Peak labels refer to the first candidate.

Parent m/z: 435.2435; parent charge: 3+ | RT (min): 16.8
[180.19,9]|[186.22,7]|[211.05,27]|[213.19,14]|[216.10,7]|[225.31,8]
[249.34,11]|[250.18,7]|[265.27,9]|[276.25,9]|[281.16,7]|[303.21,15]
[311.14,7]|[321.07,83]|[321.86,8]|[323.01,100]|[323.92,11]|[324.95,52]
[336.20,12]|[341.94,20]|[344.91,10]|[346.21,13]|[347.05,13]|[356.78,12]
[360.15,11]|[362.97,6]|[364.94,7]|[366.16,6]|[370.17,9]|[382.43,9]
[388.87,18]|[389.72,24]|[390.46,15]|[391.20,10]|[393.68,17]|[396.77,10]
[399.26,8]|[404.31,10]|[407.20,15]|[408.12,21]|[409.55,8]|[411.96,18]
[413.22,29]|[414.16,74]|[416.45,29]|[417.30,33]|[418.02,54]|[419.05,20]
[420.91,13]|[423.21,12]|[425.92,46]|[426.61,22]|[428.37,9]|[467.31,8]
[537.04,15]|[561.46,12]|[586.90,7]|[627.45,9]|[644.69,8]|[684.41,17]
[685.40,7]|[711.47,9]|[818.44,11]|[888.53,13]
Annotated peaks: 303.21 is y2 +KR | 416.45 is y3 +I | 644.69 is y5 +DL | 323.01 is y5 2+ | 561.46 is b4 | 281.16 is b4 2+ | 888.53 is b7 +VDL | 399.26 is y3-NH3 | 276.25 is a2
Leading candidate: RM[Oxidation]EQVDLIKR
Confidence: 95%
Next best: -
Mods: oxidation on M2
Elemental formula: C54H98N18O17S
Intensity explained: 17%
Protein match: HTH-type transcriptional regulator MgrA (mgrA, P0C1S0)
Protein positions: 75-84
Measured neutral mass: 1302.709 Da
Order not fixed by the main ion series: R1-Q4, D6-L7, K9-R10

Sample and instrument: The sample was sourced from Staphylococcus aureus. The sample: genotype: wild type; treatment: albumin bait; extract: albumin pull-down. The proteins had been digested by trypsin. MS2 spectra: CID, acquired on LTQ Orbitrap Elite. MS2 resolution: low (0.5 m/z tolerance).